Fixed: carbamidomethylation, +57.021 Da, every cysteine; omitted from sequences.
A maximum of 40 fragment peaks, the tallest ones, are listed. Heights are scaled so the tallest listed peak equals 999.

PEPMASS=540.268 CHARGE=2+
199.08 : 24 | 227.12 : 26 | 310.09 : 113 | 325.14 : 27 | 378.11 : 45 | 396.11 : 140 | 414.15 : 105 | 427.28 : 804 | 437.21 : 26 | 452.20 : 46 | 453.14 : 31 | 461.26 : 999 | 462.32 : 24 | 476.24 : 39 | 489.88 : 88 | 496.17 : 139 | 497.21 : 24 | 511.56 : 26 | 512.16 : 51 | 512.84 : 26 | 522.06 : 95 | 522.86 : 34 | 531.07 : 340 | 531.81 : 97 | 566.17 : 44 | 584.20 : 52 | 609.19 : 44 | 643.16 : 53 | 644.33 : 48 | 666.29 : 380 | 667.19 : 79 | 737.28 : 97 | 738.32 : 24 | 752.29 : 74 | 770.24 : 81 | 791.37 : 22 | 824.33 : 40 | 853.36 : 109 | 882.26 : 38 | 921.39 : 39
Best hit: TGPSAGLWGPH (0.99)
PTMs: none | Chemical formula: C49H70N14O14 | Monoisotopic mass: 1078.5196 Da | Matched intensity: 64% | Cleavage: one end was not made by the enzyme | Residues whose order the peaks leave open: G9-H11
Identified fragments: y_3+ at 310.09; b_4-H2O+ at 325.14; b_5-H2O+ at 396.11; b_5+ at 414.15; y_9++ at 461.26; y_10++ at 489.88; y_4+ at 496.17; y_4+ M+1 at 497.21; parent-H2O++ at 531.07; b_7-H2O+ at 566.17; b_7+ at 584.20; y_5+ at 609.19; y_6+ at 666.29; y_6+ M+1 at 667.19; y_7+ at 737.28; y_7+ M+1 at 738.32; b_8-H2O+ at 752.29; b_8+ at 770.24; y_8+ at 824.33; y_9+ at 921.39

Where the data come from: Sample details: run type: standard; material: synthetic tryptic peptide pool. The instrument in this experiment was Orbitrap Fusion ETD; ions were fragmented by CID. MS2 resolution: low (0.5 m/z tolerance). Material: synthetic peptides.